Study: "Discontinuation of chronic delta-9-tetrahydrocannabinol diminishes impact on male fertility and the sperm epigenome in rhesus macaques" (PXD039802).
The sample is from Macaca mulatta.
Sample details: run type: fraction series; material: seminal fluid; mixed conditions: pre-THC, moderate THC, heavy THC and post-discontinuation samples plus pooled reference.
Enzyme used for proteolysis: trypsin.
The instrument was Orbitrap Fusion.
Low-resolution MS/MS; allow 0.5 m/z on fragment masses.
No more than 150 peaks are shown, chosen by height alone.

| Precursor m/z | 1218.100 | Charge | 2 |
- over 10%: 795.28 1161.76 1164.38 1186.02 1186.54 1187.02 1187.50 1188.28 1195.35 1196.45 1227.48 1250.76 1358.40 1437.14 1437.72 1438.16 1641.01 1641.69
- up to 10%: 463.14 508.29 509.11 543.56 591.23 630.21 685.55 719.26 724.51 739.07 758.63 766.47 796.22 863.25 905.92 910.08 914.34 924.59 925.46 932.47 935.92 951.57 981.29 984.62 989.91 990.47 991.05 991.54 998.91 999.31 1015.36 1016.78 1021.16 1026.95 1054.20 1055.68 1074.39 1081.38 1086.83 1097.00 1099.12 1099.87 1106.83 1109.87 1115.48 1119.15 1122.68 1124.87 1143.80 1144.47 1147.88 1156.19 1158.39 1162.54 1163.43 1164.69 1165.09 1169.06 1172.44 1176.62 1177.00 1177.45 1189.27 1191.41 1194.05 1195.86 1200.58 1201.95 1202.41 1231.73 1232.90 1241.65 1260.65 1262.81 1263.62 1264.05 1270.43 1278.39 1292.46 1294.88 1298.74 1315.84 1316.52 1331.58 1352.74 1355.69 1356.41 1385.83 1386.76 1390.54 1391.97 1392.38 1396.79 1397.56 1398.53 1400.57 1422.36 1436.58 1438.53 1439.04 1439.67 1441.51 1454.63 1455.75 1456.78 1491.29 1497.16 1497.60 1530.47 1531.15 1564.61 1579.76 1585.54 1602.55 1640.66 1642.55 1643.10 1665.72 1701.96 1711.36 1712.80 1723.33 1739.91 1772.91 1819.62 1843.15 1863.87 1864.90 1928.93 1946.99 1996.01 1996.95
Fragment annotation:
* 795.28 = y7
* 1641.01 = b12
* 1227.48 = y11
* 508.29 = y4
* 1454.63 = b10
* 981.29 = y9
* 1355.69 = b9
* 796.22 = y7 isotope
* 1397.56 = y13
* 1455.75 = b10 isotope
Shortlist:
1. [TMTpro]-ALM[Oxidation]LC[Carbamidomethyl]EGLFVADATDFEGR - high
Matched intensity: 8%
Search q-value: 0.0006
Neutral mass: 2434.185 Da